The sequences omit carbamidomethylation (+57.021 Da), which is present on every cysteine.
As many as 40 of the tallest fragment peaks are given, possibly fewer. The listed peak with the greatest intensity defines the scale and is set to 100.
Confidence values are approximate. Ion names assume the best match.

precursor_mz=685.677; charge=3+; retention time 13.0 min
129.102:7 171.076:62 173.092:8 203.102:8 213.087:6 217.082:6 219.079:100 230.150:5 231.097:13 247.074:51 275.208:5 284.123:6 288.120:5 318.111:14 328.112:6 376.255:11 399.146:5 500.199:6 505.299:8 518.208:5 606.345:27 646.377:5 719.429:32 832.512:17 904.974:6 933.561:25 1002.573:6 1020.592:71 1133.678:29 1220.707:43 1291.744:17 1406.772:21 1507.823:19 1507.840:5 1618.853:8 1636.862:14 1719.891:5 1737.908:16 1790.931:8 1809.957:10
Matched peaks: y2 +KK at 275.208, y3 +T at 376.255, y4 +E at 505.299, y5 +T at 606.345, y6 +L at 719.429, y7 +L at 832.512, y8 +T at 933.561, y9 +S at 1020.592, y10 +L at 1133.678, y11 +S at 1220.707, y12 +A at 1291.744, y12^2+ at 646.377, y13 +D at 1406.772, y14 +T at 1507.823, y15 +E at 1636.862, y16 +T at 1737.908, y17^2+ +A at 904.974, b2 +DM at 247.074, b3 +A at 318.111, y1-H2O at 129.102, y9-H2O at 1002.573, y15-H2O at 1618.853, y16-H2O at 1719.891, y17-H2O at 1790.931, a2 at 219.079, int AT at 173.092, int TE-CO at 203.102, int TE-H2O at 213.087, int TD at 217.082, int TK at 230.150, int TE at 231.097, int TDA at 288.120
What it could be:
- DMATETDASLSTLLTETKK | 99%
Modifications: none
Chemical formula: C85H147N21O35S
Backbone bonds with an ion: 16 of 18
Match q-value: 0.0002
Order taken from the database: D1-M2

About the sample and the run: Sample conditions: material: cells. Proteins were digested with trypsin. These spectra were measured on Orbitrap Fusion Lumos.